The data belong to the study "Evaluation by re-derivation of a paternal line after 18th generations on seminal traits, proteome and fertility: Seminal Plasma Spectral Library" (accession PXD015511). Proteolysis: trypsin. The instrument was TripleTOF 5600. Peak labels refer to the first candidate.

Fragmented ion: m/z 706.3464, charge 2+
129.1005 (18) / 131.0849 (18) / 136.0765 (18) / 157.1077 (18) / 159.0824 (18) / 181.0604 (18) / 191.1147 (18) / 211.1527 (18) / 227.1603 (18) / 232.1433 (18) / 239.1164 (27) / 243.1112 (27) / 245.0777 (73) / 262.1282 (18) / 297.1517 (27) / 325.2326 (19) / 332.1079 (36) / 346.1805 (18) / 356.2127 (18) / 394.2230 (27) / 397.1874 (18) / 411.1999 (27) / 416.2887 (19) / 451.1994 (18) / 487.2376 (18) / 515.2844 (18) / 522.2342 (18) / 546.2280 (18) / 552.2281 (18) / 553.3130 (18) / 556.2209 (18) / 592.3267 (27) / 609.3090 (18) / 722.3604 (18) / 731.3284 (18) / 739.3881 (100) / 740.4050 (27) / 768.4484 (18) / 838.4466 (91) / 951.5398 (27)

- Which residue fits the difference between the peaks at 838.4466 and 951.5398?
  The gap equals 113.0932 and corresponds to leucine or isoleucine (L/I), which has a residue mass of 113.0841.

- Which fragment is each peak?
  232.1433: y2
346.1805: y3
592.3267: y5
739.3881: y6
838.4466: y7
951.5398: y8
332.1079: b3
157.1077: y1-H2O
722.3604: y6-NH3
556.2209: b5-H2O

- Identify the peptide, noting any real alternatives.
  ESDELVFFVNGR
ID confidence: very strong, 99%

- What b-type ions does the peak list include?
  b3.